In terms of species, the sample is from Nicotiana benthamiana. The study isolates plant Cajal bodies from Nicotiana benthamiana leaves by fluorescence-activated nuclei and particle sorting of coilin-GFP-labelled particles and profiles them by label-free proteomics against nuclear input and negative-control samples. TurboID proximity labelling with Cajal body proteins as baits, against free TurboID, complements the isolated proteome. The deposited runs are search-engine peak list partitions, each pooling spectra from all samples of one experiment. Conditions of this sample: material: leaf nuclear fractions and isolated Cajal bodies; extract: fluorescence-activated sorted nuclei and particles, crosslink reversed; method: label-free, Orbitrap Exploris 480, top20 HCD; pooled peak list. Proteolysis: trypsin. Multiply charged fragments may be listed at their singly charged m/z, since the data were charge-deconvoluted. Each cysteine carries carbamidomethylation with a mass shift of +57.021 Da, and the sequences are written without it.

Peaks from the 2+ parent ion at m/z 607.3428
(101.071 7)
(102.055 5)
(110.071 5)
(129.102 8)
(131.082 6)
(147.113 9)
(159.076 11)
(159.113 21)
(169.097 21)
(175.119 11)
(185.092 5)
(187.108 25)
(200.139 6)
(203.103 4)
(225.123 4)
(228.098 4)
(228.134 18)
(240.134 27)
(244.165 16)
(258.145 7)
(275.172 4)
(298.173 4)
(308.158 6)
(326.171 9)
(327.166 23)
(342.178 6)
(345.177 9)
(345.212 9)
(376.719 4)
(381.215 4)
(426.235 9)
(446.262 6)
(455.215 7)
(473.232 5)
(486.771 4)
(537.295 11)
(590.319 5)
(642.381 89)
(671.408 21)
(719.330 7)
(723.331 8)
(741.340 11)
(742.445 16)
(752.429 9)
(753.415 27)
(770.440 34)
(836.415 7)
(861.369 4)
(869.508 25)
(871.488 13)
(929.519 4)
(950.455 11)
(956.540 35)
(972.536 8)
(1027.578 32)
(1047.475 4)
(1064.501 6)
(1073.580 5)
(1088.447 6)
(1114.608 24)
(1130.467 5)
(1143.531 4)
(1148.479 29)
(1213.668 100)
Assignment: VSASVQPVTTPK
Probability correct: 99%
Molecular formula: C53H92N14O18 | Theoretical neutral mass: 1212.6714 Da | Explained intensity: 59% | Bonds covered: 10 of 11 | From protein: Uncharacterized protein LOC107822770 isoform X1 (LOC107822770, A0AC58U4I6) | Precursor neutral mass: 1212.671 Da
What each peak is:
642.381,y6
956.540,y9
770.440,y7
1027.578,y10
240.134,b3-H2O
753.415,y7-NH3
187.108,b2
869.508,y8
1114.608,y11
327.166,b4-H2O
169.097,b2-H2O
159.113,a2
228.134,internal VQ
244.165,y2
159.076,internal SA
426.235,b5-H2O
147.113,y1
345.177,b4
345.212,y3
752.429,y7-H2O
129.102,y1-H2O
101.071,immonium Q
258.145,b3
446.262,y4
200.139,internal VQ-CO
131.082,internal SA-CO
185.092,internal TT-H2O
376.719,y7-H2O++
203.103,internal TT